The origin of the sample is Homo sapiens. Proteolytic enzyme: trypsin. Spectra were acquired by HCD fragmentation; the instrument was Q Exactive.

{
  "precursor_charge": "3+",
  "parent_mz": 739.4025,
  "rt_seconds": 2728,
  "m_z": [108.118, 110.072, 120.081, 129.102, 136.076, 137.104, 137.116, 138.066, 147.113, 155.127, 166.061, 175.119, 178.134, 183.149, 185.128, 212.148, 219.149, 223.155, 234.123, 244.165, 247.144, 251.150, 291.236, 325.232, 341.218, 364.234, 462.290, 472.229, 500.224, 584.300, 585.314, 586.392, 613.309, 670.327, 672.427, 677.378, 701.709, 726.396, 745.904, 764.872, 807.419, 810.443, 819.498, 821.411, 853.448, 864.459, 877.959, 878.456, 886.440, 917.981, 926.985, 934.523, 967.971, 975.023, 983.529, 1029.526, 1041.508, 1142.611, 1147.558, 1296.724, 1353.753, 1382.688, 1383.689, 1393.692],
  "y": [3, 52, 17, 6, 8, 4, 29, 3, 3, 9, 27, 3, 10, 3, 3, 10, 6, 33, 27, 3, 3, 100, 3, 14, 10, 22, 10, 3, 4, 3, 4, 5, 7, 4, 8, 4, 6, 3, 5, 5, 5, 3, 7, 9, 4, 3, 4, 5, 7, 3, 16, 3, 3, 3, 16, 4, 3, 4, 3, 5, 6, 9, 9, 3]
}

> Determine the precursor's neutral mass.
M = (m/z − 1.00728) × 3 = 2215.186 Da.

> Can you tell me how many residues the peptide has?
Number of residues: 20.

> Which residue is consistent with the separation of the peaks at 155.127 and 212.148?
The gap equals 57.021 and corresponds to glycine (G), which has a residue mass of 57.021.

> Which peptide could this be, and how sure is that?
LHIFSGAHGPEK[Label:13C(6)15N(2)]DFPLHLGK[Label:13C(6)15N(2)] [0.99]

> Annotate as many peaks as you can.
imm. H at 110.072; imm. F at 120.081; y1-H2O at 137.116; y1 at 155.127; y2 at 212.148; a2 at 223.155; b2 at 251.150; y3 at 325.232; b3 at 364.234; y4 at 462.290; y6 at 672.427; y12++ at 677.378; y19+++ at 701.709; b7 at 726.396; y13++ at 745.904; y7 at 819.498; b15++ at 821.411; y16++ at 853.448; b16++ at 877.959; b16++ M+1 at 878.456; y17-H2O++ at 917.981; y17++ at 926.985; y8 at 934.523; y18-NH3++ at 975.023; y18++ at 983.529; y11 at 1296.724; y12 at 1353.753